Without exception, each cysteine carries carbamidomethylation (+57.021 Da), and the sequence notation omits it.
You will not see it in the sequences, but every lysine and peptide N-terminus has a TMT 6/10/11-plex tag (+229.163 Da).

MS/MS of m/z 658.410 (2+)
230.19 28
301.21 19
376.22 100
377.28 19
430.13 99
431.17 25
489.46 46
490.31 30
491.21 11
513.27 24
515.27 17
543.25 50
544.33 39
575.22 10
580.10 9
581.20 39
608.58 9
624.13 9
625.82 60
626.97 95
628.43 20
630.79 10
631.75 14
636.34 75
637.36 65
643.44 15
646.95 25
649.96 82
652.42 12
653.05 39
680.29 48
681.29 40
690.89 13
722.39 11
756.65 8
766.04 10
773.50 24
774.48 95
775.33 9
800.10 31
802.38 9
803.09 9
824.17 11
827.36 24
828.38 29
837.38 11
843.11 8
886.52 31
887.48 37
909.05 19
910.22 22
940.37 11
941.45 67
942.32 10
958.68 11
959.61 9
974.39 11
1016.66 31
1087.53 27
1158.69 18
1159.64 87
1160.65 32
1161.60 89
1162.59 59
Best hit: AEIHFLK
Confidence in the match: confident
Mods: only the fixed ones
Chemical formula: C57[13C]8H104N12[15N]2O14
Explained intensity: 29%
Backbone bonds with an ion: 6 of 6
From protein: Integrin alpha-7 (ITGA7, Q13683)
Protein positions: 672-678
Species: Homo sapiens
Stretches of unproven order: none
Peak annotations:
301.21 b1
376.22 y1
377.28 y1 isotope
430.13 b2
431.17 b2 isotope
489.46 y2
515.27 a3
543.25 b3
636.34 y3
680.29 b4
773.50 y4
827.36 b5
886.52 y5
940.37 b6

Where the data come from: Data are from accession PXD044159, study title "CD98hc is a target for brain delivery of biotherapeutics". Sample from Homo sapiens. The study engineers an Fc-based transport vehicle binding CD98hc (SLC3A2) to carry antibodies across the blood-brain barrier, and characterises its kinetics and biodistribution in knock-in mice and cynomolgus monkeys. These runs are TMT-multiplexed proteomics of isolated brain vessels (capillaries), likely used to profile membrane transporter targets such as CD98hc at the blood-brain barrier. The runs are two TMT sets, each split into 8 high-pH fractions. Digestion enzyme: trypsin. Acquisition: CID on Orbitrap Fusion. The fragment scans are low resolution (about ±0.5 m/z).